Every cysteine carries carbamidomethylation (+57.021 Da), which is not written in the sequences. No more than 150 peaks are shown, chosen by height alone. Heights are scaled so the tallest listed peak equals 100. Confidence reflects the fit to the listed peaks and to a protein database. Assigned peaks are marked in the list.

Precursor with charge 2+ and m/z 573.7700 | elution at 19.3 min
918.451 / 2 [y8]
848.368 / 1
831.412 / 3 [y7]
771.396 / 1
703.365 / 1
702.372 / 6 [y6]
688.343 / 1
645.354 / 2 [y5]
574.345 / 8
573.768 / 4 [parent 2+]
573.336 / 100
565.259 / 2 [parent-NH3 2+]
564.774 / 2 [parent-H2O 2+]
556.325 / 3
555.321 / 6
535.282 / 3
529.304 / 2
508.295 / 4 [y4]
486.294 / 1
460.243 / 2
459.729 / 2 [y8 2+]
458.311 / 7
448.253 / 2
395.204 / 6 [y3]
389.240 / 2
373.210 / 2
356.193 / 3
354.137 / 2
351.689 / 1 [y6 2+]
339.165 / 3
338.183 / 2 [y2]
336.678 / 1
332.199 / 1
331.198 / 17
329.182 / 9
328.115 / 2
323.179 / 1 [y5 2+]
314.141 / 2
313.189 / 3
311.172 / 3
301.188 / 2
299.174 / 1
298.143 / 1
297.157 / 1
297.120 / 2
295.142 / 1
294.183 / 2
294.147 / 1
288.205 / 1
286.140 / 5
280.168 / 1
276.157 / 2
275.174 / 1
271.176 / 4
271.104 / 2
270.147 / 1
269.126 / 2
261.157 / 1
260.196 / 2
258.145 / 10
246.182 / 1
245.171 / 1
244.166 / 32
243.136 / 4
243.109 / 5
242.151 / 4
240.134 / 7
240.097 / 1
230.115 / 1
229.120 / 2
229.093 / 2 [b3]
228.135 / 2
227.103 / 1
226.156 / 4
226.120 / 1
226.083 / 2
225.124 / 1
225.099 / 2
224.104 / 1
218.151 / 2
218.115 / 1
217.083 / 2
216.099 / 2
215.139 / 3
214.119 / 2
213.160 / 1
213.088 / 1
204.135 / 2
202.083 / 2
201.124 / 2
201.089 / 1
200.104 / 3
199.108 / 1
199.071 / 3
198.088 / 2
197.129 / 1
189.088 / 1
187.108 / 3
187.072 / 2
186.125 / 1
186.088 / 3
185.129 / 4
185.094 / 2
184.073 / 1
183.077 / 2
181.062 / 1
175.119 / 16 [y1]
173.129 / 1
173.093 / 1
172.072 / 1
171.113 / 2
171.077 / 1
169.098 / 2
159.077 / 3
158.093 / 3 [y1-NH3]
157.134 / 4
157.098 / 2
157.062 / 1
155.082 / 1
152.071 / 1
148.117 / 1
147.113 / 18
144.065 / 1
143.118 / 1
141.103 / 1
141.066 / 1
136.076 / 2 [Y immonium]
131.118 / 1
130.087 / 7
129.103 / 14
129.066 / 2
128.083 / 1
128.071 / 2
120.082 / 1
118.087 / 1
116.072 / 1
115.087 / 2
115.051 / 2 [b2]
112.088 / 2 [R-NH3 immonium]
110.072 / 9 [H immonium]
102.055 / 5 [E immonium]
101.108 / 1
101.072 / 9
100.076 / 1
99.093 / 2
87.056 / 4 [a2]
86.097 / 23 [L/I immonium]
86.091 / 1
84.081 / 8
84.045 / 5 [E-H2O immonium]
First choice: GGNSEGHLGYR (confident)
Modifications: none
Molecular formula: C47H71N17O17
Calculated mass: 1145.5214 Da
Error: +3.5 ppm
Matched intensity: 19%
Bond coverage: 9 of 10
Source protein: FMRF-Like Peptide (flp-28, Q7YWT6)
Position in protein: 36-46
Measured neutral mass: 1145.525 Da
Order not fixed by the main ion series: none

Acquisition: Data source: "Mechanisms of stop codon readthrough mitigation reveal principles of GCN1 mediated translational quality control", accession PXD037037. Organisms in this study: Caenorhabditis elegans and Homo sapiens. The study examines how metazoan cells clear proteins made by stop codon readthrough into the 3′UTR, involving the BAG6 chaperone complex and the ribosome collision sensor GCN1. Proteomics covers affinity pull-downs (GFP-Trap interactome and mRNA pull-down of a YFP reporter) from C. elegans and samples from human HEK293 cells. Protein digestion was performed with trypsin. Which instrument and fragmentation? Q Exactive HF and HCD.